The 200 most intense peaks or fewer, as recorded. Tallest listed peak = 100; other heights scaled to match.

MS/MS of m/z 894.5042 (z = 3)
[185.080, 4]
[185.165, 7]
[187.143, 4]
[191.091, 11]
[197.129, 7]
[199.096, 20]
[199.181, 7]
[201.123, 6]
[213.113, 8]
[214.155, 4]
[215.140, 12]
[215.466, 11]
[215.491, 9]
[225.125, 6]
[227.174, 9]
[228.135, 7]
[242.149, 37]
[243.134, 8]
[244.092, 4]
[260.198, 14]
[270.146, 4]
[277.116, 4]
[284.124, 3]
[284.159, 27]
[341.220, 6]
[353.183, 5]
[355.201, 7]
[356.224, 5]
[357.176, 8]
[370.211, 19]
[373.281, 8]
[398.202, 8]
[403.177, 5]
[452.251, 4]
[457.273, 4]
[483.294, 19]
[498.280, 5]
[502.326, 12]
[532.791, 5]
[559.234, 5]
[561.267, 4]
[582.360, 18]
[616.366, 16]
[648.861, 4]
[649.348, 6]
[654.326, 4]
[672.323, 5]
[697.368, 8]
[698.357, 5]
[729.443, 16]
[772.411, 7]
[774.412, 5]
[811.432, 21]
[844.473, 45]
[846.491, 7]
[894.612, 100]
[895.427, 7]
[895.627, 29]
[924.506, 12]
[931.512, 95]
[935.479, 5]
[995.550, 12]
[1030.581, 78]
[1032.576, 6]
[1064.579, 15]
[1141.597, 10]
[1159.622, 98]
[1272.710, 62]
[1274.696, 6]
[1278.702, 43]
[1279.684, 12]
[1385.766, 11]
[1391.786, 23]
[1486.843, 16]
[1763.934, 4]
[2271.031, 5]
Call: IQQLVNDIASLTLIEVSDLNELLK, probability 99%
Explained intensity: 69% | Cleavages seen: 19 of 23 | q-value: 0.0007 | Observed mass: 2680.491 Da | Residues the ladder does not order: I1-Q2, N6-D7, S10-L11, L23-K24
Labelled peaks:
- y_3²⁺, 187.14
- internal-LT-H2O, 197.13
- internal-LI-CO, 199.18
- internal-SL, 201.12
- a_2, 214.16
- internal-LT, 215.14
- b_2-NH3, 225.13
- internal-LI, 227.17
- internal-LN, 228.14
- b_2, 242.15
- internal-IE, 243.13
- internal-NE, 244.09
- y_2, 260.20
- internal-QLV, 341.22
- b_3-NH3, 353.18
- y_6-H2O²⁺, 356.22
- internal-LNE, 357.18
- b_3, 370.21
- y_3, 373.28
- b_4, 483.29
- y_4, 502.33
- b_5, 582.36
- y_5, 616.37
- y_6, 729.44
- b_7, 811.43
- y_7, 844.47
- b_8, 924.51
- y_8, 931.51
- b_9, 995.55
- y_9, 1030.58
- b_10-H2O, 1064.58
- y_10-H2O, 1141.60
- y_10, 1159.62
- y_11, 1272.71
- b_12-H2O, 1278.70
- b_12-NH3, 1279.68
- y_12, 1385.77
- b_13-H2O, 1391.79
- y_13, 1486.84

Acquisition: The sample material stems from Danio rerio. Recorded for this sample: material: regenerating mandible tissue. Digestion: trypsin. Spectra were acquired on Q Exactive HF. Multiply charged fragments may be listed at their singly charged m/z, since the data were charge-deconvoluted.